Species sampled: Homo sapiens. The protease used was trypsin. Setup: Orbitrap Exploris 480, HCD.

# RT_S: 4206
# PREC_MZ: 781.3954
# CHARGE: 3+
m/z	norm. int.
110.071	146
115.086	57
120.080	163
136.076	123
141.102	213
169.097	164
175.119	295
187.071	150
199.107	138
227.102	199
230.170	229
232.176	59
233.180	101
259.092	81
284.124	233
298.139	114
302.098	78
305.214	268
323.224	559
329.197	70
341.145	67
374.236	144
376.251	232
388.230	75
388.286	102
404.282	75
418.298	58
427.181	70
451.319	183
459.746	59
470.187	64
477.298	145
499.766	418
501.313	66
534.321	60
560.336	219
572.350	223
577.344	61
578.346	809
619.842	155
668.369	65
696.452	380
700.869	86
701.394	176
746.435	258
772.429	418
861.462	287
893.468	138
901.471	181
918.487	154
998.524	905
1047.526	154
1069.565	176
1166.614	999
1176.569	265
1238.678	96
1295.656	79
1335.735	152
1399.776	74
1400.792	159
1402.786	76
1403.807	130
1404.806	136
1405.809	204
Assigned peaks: 175.119 (y1), 388.230 (y4), 501.313 (y5), 572.350 (y6), 701.394 (y7), 772.429 (y8), 901.471 (y9), 998.524 (y10), 499.766 (y10++), 1069.565 (y11), 1166.614 (y12), 1295.656 (y13), 376.251 (b1), 477.298 (b2), 578.346 (b3), 746.435 (b5), 861.462 (b6), 918.487 (b7), 1047.526 (b8), 1176.569 (b9), 560.336 (b3-H2O), 141.102 (internal PA-CO), 169.097 (internal PA), 187.071 (internal AD), 199.107 (internal TP), 227.102 (internal EP), 259.092 (internal EE), 284.124 (internal PAD), 298.139 (internal EPA), 302.098 (internal DGE), 341.145 (internal PADG), 427.181 (internal EEPA), 470.187 (internal PADGE), 305.214 (tag ion)
Matches: {"[TMTpro]-ATTPADGEEPAPEAEALAAAR": "very strong"}
Modified residues: a TMTpro tag on the N-terminus
Formula: C93[13C]7H161N25[15N]2O37
Calculated monoisotopic mass: 2341.1722 Da
Precursor error: -3.3 ppm
Bond coverage: 17 of 20
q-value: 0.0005
Protein's organism: Homo sapiens
Neutral mass: 2341.164 Da